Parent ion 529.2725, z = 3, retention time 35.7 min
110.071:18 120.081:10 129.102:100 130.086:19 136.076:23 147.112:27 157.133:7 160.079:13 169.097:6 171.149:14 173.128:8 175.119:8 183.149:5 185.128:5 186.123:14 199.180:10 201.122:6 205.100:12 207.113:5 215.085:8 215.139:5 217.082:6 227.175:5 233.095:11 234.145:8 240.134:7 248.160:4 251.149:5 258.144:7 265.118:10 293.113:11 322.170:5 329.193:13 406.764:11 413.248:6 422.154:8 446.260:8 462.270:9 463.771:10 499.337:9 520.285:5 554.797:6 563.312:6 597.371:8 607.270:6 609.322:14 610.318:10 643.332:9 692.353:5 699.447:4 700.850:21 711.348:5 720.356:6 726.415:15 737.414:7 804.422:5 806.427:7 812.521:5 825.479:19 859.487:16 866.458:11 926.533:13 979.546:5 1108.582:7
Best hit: GKYEEIEKYGLEK (confidence 0.90)
Monoisotopic mass: 1584.8035 Da | Precursor mass error: -5.0 ppm | Explained intensity: 46% | Backbone bonds with an ion: 8 of 12
Peak annotations:
110.071 18 ?
120.081 10 ?
129.102 100 y_1-18
130.086 19 y_1-17
136.076 23 imm(Y)
147.112 27 y_1
157.133 7 ?
160.079 13 ?
169.097 6 b_2-17
171.149 14 ?
173.128 8 ?
175.119 8 ?
183.149 5 ?
185.128 5 ?
186.123 14 b_2
199.180 10 ?
201.122 6 ?
205.100 12 ?
207.113 5 ?
215.085 8 ?
215.139 5 ?
217.082 6 ?
227.175 5 ?
233.095 11 ?
234.145 8 ?
240.134 7 ?
248.160 4 ?
251.149 5 ?
258.144 7 y_2-18
265.118 10 ?
293.113 11 ?
322.170 5 ?
329.193 13 ?
406.764 11 ?
413.248 6 ?
422.154 8 int(YEE)
446.260 8 y_4
462.270 9 int(KYGL)
463.771 10 ?
499.337 9 ?
520.285 5 ?
554.797 6 y_9^2
563.312 6 ?
597.371 8 ?
607.270 6 b_5
609.322 14 y_5
610.318 10 y_10-18^2
643.332 9 ?
692.353 5 ?
699.447 4 ?
700.850 21 y_11^2
711.348 5 b_12-18^2
720.356 6 b_6
726.415 15 ?
737.414 7 y_6
804.422 5 ?
806.427 7 ?
812.521 5 ?
825.479 19 ?
859.487 16 ?
866.458 11 y_7
926.533 13 ?
979.546 5 y_8
1108.582 7 y_9
Further peaks fit a co-eluting peptide: MTVEHLISK (2+, m/z 529.29): 233.095 b_2, 234.145 y_2, 597.371 y_5, 726.415 y_6, 825.479 y_7, 926.533 y_8

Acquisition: In terms of species, the sample is from Maribacter sp. MAR_2009_72. Sample conditions: strain: MAR_2009_72 (DSM 29384); material: cells; medium: HaHa_100V with 0.3 g/L casamino acids; treatment: galactose; dose: 2 g/L; time: harvest at OD600 0.25. The digest was prepared with trypsin. The measurements used Q Exactive HF as the mass spectrometer and HCD for fragmentation.